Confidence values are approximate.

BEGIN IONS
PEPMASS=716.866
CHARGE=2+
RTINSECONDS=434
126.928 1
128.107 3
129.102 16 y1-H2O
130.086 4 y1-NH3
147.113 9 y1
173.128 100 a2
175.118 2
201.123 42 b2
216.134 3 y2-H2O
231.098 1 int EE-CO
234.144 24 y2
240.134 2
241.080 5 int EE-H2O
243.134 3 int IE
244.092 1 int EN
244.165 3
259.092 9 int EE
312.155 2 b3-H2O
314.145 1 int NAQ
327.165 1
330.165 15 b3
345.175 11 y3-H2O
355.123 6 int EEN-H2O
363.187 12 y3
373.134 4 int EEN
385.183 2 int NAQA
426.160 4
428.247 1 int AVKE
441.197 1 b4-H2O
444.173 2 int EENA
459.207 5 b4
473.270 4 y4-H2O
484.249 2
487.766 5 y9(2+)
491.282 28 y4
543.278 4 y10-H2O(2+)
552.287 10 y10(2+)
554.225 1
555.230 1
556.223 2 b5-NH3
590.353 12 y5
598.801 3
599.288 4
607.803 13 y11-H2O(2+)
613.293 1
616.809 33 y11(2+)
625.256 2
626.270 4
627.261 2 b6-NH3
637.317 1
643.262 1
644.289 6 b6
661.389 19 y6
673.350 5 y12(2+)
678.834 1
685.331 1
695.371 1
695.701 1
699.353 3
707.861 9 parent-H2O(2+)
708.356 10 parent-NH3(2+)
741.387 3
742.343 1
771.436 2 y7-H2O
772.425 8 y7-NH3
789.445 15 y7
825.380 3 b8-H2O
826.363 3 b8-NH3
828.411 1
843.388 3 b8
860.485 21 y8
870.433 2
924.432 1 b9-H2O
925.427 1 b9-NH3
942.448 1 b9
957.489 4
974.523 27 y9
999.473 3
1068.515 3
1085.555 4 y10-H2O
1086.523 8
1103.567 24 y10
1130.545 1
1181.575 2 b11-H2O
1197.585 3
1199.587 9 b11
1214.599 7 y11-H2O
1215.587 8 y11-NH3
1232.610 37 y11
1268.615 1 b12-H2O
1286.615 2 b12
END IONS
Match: SIEENAQAVKESK (prob. 0.99)
Mods: none; Share of listed intensity explained: 89%; Backbone bonds with an ion: 12 of 12

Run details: The digesting enzyme was trypsin. Fragmentation | HCD.